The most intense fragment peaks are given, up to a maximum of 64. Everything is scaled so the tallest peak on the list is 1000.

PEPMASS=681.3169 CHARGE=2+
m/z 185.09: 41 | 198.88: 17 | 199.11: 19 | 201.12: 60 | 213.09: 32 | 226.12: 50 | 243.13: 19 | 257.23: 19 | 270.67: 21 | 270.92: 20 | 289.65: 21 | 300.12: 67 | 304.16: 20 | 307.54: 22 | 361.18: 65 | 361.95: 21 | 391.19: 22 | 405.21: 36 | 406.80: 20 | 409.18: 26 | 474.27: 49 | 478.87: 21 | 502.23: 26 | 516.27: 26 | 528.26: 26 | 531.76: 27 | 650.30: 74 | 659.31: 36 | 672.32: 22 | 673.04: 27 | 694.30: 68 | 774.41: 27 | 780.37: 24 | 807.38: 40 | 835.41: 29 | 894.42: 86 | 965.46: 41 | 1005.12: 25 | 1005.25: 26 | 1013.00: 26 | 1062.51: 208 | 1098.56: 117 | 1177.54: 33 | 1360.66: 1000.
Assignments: 304.16 y(2) +ER, 391.19 y(3) +S, 694.30 y(6) +SSE, 807.38 y(7) +L, 894.42 y(8) +S, 965.46 y(9) +A, 1062.51 y(10) +P, 531.76 y(10)^2+, 1177.54 y(11) +D, 185.09 b(2) +SP, 300.12 b(3) +D, 502.23 y(4)-18
Ranking: {"SPDPASLSSESER": "90%"}
Chemical formula: C54H88N16O25
Matched intensity: 25%
Cleavages seen: 8 of 12
Taxon: Saccharomyces cerevisiae
Precursor neutral mass: 1360.619 Da
Termini: one end was not made by the enzyme

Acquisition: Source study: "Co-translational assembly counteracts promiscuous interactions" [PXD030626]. Organism: Saccharomyces cerevisiae. The proteins had been digested by trypsin. Spectra from Orbitrap Fusion Lumos. Fragment peaks have been charge-reduced to 1+ wherever their charge could be determined.